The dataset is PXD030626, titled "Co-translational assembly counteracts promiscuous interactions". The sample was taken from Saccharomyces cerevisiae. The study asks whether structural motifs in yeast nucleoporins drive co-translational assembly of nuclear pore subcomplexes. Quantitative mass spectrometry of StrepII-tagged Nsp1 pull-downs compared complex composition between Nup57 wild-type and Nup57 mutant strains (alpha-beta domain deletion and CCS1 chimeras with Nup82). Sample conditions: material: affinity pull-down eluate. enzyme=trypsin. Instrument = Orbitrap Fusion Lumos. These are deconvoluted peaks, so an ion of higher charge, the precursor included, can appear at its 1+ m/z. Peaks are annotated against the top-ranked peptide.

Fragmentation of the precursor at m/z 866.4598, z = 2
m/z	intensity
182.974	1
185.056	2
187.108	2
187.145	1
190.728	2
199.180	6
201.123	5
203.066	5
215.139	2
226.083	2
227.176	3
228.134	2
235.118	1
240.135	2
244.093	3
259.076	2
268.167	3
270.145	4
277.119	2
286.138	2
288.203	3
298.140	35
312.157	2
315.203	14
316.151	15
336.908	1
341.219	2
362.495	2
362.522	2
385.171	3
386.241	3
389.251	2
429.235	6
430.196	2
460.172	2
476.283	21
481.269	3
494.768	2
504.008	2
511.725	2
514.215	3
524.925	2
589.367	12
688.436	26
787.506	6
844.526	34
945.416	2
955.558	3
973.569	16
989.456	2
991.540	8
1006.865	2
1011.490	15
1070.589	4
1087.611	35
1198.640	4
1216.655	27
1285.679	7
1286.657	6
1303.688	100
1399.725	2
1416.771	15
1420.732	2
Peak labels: 288.203 (y2 +LR); 389.251 (y3 +T); 476.283 (y4 +S); 589.367 (y5 +I); 688.436 (y6 +V); 787.506 (y7 +V); 844.526 (y8 +G); 973.569 (y9 +E); 1087.611 (y10 +N); 1216.655 (y11 +E); 1303.688 (y12 +S); 1416.771 (y13 +L); 203.066 (b2 +DS); 316.151 (b3 +L); 429.235 (b4 +L); 945.416 (b9); 955.558 (y9-H2O); 1070.589 (y10-NH3); 1198.640 (y11-H2O); 1285.679 (y12-H2O); 1286.657 (y12-NH3); 185.056 (b2-H2O); 298.140 (b3-H2O); 187.145 (internal TL-CO); 199.180 (internal LL-CO); 201.123 (internal SL); 215.139 (internal TL); 226.083 (internal EN-H2O); 227.176 (internal LL); 244.093 (internal EN); 286.138 (internal EGV)
Top candidate: DSLLSENEGVVISTLR (confidence 99%)
Modified residues: none | Calculated mass: 1730.9050 Da | Organism: Saccharomyces cerevisiae